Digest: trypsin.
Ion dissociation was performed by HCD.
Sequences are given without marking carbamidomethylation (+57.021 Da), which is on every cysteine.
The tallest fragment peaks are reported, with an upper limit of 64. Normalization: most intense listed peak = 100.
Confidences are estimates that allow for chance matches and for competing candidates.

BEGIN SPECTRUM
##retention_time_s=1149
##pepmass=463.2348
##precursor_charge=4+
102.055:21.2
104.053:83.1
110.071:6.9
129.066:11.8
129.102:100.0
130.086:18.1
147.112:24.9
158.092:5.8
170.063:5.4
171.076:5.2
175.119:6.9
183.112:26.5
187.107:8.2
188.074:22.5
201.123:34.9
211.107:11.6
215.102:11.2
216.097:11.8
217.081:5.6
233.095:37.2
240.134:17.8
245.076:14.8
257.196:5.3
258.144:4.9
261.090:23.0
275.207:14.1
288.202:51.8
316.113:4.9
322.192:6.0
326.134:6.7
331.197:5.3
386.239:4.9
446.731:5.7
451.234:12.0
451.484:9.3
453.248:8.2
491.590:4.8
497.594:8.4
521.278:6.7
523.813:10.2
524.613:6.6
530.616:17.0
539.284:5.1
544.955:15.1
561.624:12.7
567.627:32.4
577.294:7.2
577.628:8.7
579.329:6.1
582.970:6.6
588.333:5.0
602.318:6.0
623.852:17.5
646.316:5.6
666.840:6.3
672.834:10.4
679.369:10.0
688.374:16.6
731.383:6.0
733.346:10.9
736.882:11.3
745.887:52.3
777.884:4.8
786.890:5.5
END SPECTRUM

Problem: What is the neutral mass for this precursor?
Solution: The value is 1848.910 Da, the product of (m/z − 1.00728) and 4.

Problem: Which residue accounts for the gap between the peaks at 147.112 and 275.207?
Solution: The residue mass of lysine (K) is 128.095, which matches the gap of 128.095.

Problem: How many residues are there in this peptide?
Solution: 15 residues in total.

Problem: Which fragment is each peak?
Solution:
| m/z | ion |
|---|---|
| 147.11 | y1 |
| 275.21 | y2 |
| 331.20 | y5^2 |
| 523.81 | y8^2 |
| 588.33 | y9^2 |
| 623.85 | y10^2 |
| 688.37 | y11^2 |
| 745.89 | y12^2 |
| 497.59 | y12^3 |
| 530.62 | y13^3 |
| 261.09 | b2 |
| 129.10 | y1-H2O |
| 130.09 | y1-NH3 |
| 257.20 | y2-H2O |
| 386.24 | y3-H2O |
| 322.19 | y5-H2O^2 |
| 579.33 | y9-H2O^2 |
| 679.37 | y11-H2O^2 |
| 736.88 | y12-H2O^2 |
| 233.10 | a2 |
| 316.11 | int(DEA) |
| 102.06 | imm E |
| 104.05 | imm M |

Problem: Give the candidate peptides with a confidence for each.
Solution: MEVDEAEKKEEKEKK (0.99)

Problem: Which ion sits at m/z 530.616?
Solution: It is y13^3 at m/z 530.616: the last 13 residues (VDEAEKKEEKEKK), charge 3+.